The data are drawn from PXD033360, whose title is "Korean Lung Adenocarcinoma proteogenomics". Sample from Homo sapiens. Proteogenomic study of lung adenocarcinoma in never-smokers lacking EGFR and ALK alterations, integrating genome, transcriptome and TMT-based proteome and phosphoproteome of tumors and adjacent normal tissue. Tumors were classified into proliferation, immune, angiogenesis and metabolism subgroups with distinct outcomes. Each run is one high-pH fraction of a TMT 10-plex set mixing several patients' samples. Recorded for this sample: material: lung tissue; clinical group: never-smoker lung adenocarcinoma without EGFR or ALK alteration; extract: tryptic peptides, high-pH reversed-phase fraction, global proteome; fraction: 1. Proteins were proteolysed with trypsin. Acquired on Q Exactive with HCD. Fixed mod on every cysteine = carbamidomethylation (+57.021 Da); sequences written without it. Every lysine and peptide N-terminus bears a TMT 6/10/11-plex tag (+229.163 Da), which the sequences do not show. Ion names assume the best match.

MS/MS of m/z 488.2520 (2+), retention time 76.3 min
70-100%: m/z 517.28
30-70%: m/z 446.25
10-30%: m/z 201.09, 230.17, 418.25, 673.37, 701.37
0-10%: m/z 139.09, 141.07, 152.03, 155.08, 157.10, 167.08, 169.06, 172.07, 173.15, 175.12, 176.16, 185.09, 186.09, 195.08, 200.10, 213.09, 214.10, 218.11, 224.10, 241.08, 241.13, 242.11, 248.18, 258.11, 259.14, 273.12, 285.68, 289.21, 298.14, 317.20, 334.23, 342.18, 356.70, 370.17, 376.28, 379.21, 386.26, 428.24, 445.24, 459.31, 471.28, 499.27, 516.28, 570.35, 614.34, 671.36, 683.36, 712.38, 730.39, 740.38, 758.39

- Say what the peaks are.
  218.11 (y2 +QA), 317.20 (b1 +S), 446.25 (b2 +E), 517.28 (b3 +A), 614.34 (b4 +P), 701.37 (b5 +S), 758.39 (b6 +G), 200.10 (y2-H2O), 201.09 (y2-NH3), 258.11 (y3-NH3), 428.24 (b2-H2O), 499.27 (b3-H2O), 683.36 (b5-H2O), 740.38 (b6-H2O), 289.21 (a1), 418.25 (a2), 673.37 (a5), 730.39 (a6), 157.10 (int PS-CO), 167.08 (int PS-H2O), 185.09 (int PS), 186.09 (int GQ), 224.10 (int PSG-H2O), 242.11 (int PSG), 273.12 (int SGQ), 298.14 (int EAP), 370.17 (int PSGQ), 230.17 (cleaved tag)

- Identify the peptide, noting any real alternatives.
  - SEAPSGQA | 0.99

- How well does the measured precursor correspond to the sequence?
  Using the theoretical m/z of 488.2509, one obtains an error of +2.3 ppm.

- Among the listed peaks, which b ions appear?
  b1, b2, b3, b4, b5 and b6.

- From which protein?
  Dipeptidyl peptidase 3 (DPP3, Q9NY33), residues 730 to 737.